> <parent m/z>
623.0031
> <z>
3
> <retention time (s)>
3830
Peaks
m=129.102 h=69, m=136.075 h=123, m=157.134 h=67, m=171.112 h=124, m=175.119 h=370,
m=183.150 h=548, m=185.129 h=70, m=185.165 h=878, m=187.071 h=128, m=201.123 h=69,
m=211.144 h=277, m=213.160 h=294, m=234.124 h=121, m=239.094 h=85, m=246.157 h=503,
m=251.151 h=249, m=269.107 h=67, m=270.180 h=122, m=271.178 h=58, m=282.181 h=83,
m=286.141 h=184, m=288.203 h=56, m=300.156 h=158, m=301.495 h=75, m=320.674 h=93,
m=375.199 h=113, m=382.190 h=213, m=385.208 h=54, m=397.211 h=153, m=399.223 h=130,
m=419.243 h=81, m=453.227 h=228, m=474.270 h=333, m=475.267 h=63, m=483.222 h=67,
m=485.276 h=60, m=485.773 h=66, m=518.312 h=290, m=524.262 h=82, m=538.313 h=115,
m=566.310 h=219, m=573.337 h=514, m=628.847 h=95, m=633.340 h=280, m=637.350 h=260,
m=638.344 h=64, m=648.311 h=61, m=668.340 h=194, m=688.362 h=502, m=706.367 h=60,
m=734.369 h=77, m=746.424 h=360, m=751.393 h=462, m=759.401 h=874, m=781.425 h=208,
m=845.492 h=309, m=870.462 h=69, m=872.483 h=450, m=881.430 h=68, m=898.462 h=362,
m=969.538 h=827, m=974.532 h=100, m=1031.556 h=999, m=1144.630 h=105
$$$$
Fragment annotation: 175.119 [y1], 246.157 [y2], 375.199 [y3], 474.270 [y4], 573.337 [y5], 688.362 [y6], 759.401 [y7], 872.483 [y8], 969.538 [y9], 485.276 [y9²⁺], 251.151 [b2], 382.190 [b3], 453.227 [b4], 566.310 [b5], 637.350 [b6], 751.393 [b7], 898.462 [b8], 734.369 [b7-NH3], 881.430 [b8-NH3], 870.462 [a8], 157.134 [internal AL-CO], 183.150 [internal PL-CO], 185.129 [internal AL], 187.071 [internal AD], 211.144 [internal PL], 269.107 [internal HM], 282.181 [internal PLA], 286.141 [internal ADV], 300.156 [internal LAD], 385.208 [internal ADVV], 397.211 [internal PLAD], 485.773 [y9²⁺ 13C]
Proposed sequence: LHMALANFPLADVVEAR (99%)
PTMs: none; Elemental formula: C84H135N23O23S; Theoretical neutral mass: 1865.9822 Da; Mass error: +2.8 ppm; Bond coverage: 15 of 16; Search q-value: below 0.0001; Order taken from the database: L1-H2
Further peaks fit a co-eluting peptide: VLGEVLDVMLR (2+, m/z 622.36): 213.160 [b2], 270.180 [b3], 288.203 [y2], 399.223 [b4], 419.243 [y3], 518.312 [y4], 633.340 [y5], 746.424 [y6], 845.492 [y7], 974.532 [y8], 1031.556 [y9]

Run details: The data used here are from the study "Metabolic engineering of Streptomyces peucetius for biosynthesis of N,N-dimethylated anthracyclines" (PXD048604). Sample species: Streptomyces peucetius subsp. caesius. Proteolytic enzyme: trypsin. Spectra were recorded on Q Exactive HF using HCD fragmentation.